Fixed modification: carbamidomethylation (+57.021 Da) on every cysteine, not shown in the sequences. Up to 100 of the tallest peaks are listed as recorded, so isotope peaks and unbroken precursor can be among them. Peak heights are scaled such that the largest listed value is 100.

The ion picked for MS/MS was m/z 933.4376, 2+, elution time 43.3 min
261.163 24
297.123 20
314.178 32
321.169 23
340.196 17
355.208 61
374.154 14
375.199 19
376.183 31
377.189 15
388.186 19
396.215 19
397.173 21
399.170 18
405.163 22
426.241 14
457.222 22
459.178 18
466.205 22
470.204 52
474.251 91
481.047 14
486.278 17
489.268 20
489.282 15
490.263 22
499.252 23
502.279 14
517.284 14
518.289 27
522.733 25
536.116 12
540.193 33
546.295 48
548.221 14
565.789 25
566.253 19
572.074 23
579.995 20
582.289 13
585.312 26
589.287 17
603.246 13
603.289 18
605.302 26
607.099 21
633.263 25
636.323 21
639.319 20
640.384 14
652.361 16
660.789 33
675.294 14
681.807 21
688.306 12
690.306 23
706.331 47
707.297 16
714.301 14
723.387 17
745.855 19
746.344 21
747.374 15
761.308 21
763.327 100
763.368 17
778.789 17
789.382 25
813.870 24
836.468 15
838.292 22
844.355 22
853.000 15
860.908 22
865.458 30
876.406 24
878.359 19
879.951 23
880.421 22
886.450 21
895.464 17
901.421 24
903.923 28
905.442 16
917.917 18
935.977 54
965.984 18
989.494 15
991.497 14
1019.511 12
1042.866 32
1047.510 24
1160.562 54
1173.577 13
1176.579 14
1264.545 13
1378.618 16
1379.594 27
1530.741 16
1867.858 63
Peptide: FLDIGCGGGLLCEPMAR [99%]
Formula: C79H128N22O24S3
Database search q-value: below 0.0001
Protein match: Ubiquinone biosynthesis O-methyltransferase (ubiG, Q2YLN5)
Residues: 68-84
Protein's organism: Brucella abortus
Precursor neutral mass: 1864.861 Da
Order not shown by the fragments: F1-L2, P14-R17
Interpreted peaks: 261.16 [b2+], 376.18 [b3+], 377.19 [b3+ 13C], 457.22 [y4-NH3+], 474.25 [y4+], 489.27 [b4+], 546.30 [b5+], 603.29 [y5+], 660.79 [y12++], 688.31 [b6-H2O+], 706.33 [b6+], 745.86 [y14++], 763.33 [y6+], 876.41 [y7+], 989.49 [y8+], 1160.56 [y11+]

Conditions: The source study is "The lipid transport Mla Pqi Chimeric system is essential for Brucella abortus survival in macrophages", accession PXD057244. The sample was prepared from Brucella abortus. Digest: trypsin. Data were collected on timsTOF Pro.